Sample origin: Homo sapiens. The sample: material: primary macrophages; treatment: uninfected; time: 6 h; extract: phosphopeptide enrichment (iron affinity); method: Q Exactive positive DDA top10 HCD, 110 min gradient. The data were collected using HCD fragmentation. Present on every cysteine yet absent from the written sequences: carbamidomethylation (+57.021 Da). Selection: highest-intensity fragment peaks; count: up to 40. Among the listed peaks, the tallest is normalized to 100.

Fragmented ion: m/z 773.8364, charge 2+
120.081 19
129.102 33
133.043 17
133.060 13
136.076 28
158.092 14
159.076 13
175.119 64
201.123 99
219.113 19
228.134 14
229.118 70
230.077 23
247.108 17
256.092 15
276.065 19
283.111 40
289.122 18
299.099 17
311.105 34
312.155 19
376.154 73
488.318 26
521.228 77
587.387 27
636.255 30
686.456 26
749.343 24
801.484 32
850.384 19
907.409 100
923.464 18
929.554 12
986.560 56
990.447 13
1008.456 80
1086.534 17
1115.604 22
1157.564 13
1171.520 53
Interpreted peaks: imm. C(cam) 133.04, imm. Y 136.08, y1-NH3 158.09, int. TG 159.08, y1 175.12, a2 201.12, b2 229.12, int. DC 276.07, int. M[Oxidation]Y-CO 283.11, int. M[Oxidation]Y 311.11, b3-CH4SO 312.16, b3 376.15, y3 521.23, y4 636.26, y5 749.34, y6 850.38, y7 907.41, y8-H2O 990.45, y8 1008.46, y9 1171.52
Suggested sequence: DIM[Oxidation]YTGTLDCWR
Probability: 99%
Modifications: oxidation on M3 | Elemental formula: C66H99N17O22S2 | Theoretical neutral mass: 1545.6592 Da | Error: -0.6 ppm | Organism: Homo sapiens | Measured neutral mass: 1545.658 Da